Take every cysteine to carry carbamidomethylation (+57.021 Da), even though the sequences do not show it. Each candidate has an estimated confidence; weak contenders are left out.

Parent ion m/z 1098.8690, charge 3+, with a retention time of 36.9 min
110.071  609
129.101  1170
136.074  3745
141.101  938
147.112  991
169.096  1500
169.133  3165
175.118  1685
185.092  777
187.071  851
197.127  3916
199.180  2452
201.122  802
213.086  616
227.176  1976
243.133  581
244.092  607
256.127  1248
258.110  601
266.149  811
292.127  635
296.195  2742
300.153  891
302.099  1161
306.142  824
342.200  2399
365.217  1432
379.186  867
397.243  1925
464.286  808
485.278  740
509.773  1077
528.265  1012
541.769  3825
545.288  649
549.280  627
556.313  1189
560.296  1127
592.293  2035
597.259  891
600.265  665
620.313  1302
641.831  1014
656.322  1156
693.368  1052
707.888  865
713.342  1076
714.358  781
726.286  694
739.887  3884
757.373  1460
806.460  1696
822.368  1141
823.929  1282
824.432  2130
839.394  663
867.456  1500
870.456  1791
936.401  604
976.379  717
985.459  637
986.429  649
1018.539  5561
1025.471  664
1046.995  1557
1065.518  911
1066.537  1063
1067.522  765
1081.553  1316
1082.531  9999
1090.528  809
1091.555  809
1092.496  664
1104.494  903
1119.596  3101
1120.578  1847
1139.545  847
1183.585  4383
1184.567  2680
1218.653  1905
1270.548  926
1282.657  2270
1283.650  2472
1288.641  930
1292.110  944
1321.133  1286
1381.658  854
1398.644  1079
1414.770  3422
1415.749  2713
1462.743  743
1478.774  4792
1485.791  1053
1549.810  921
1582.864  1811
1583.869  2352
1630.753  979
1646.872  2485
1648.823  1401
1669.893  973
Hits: {"LLDADQGPNTGGMGAYSPAPVVTPDIHAQVM[Oxidation]R": 0.99}
Modifications: oxidation on M31 | Calculated mass: 3293.5809 Da | Explained intensity: 74% | Bonds covered: 22 of 31 | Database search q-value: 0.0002 | Precursor neutral mass: 3293.585 Da | Order taken from the database: A4-D5, P8-T10, G14-A15, P20-V21, P24-D25, Q29-M31
Explained peaks:
175.118	y1
549.280	y4
620.313	y5
757.373	y6
379.186	y6^2+
870.456	y7
541.769	y9^2+
1183.585	y10
592.293	y10^2+
1282.657	y11
641.831	y11^2+
1478.774	y13
739.887	y13^2+
1549.810	y14
1646.872	y15
823.929	y15^2+
867.456	y16^2+
227.176	b2
342.200	b3
528.265	b5
656.322	b6
713.342	b7
1025.471	b10
1082.531	b11
1139.545	b12
1270.548	b13
1398.644	b15
485.278	y4-64
806.460	y7-64
1018.539	y9-64
1065.518	y9-17
509.773	y9-64^2+
560.296	y10-64^2+
1218.653	y11-64
1414.770	y13-64
707.888	y13-64^2+
1582.864	y15-64
1669.893	y16-64
199.180	a2
141.101	internal PA-28
169.096	internal PA
169.133	internal PV-28
185.092	internal SP
187.071	internal DA
197.127	internal PV
201.122	internal VT
213.086	internal PD
244.092	internal DQ
256.127	internal SPA
266.149	internal PAP
292.127	internal GAY
296.195	internal PVV
300.153	internal LDA
302.099	internal DAD
365.217	internal PAPV
397.243	internal PVVT
464.286	internal PAPVV
110.071	Imm-H
136.074	Imm-Y
824.432	y15^2+ iso1
1283.650	y11 iso1
1583.869	y15-64 iso1

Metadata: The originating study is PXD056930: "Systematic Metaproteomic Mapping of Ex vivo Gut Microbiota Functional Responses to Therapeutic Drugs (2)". Sample details: organism: human gut metagenome; material: feces (ex vivo cultured gut microbiota). Digestion: trypsin. MS instrument: Orbitrap Exploris 480 | fragmentation: HCD.